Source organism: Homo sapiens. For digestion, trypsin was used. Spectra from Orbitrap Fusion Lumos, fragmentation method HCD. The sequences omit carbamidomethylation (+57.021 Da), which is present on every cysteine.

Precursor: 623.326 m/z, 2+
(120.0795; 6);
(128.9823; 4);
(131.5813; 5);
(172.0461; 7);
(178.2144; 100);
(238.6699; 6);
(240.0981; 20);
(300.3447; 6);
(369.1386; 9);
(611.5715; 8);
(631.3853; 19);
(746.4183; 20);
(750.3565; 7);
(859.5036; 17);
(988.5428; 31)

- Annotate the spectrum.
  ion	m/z
b2-H2O+	240.0981
b3-H2O+	369.1386
y4+	631.3853
y5+	746.4183
y6+	859.5036
y7+	988.5428

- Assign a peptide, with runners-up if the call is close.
  * EQELDTLK[GG]R	confident

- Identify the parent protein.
  DNA topoisomerase 2-alpha (TOP2A, P11388), residues 1152 to 1160.

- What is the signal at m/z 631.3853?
  m/z 631.3853 corresponds to y4+, i.e. the last 4 residues (TLKR), charge 1+.